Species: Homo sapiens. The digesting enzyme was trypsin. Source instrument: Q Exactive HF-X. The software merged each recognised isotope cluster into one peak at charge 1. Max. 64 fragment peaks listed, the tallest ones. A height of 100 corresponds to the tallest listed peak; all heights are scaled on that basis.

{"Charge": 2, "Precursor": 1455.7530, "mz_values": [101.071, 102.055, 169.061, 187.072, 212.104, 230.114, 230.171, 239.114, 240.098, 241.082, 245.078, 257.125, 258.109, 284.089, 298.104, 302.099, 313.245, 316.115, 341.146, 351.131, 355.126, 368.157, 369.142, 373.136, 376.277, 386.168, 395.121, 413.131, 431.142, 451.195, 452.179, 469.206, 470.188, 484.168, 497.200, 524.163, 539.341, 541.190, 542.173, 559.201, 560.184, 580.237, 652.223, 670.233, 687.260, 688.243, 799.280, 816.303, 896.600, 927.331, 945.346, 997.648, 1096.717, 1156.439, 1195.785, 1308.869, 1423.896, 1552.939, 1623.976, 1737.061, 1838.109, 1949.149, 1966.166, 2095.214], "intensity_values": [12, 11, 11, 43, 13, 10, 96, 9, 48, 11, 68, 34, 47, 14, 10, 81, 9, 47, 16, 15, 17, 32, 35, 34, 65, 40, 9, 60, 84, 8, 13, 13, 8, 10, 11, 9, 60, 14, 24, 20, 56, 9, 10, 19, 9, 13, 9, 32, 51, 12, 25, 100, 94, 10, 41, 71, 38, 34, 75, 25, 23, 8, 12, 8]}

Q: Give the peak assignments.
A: 376.277 -> y1+ | 539.341 -> y2+ | 896.600 -> y3+ | 997.648 -> y4+ | 1096.717 -> y5+ | 1195.785 -> y6+ | 1308.869 -> y7+ | 1423.896 -> y8+ | 1552.939 -> y9+ | 1623.976 -> y10+ | 1737.061 -> y11+ | 1838.109 -> y12+ | 1966.166 -> y13+ | 2095.214 -> y14+ | 187.072 -> b2+ | 316.115 -> b3+ | 431.142 -> b4+ | 560.184 -> b5+ | 688.243 -> b6+ | 816.303 -> b7+ | 945.346 -> b8+ | 1949.149 -> y13-NH3+ | 169.061 -> b2-H2O+ | 298.104 -> b3-H2O+ | 413.131 -> b4-H2O+ | 542.173 -> b5-H2O+ | 670.233 -> b6-H2O+ | 799.280 -> b7-NH3+ | 927.331 -> b8-H2O+ | 1156.439 -> b10-H2O+ | 102.055 -> a1+ | 212.104 -> internal QT-H2O | 230.114 -> internal QT | 240.098 -> internal EQ-H2O | 245.078 -> internal ED | 257.125 -> internal QQ | 258.109 -> internal EQ | 284.089 -> internal GED-H2O | 302.099 -> internal GED | 355.126 -> internal DEQ-H2O | 368.157 -> internal EQQ-H2O | 373.136 -> internal DEQ | 386.168 -> internal EQQ | 101.071 -> Q immonium | 230.171 -> intact tag

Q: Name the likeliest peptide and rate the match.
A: (+42.01)-SGEDEQQEQTIAEDLVVTK(+229.16)YK(+229.16), firm, 99%

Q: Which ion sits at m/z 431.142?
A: Assignment for m/z 431.142: b4+, i.e. the first 4 residues (SGED), charge 1+.

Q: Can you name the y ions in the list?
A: y1, y2, y3, y4, y5, y6, y7, y8, y9, y10, y11, y12, y13 and y14.

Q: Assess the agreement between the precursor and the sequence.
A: With a calculated m/z of 1455.7529, the error comes to +0.1 ppm.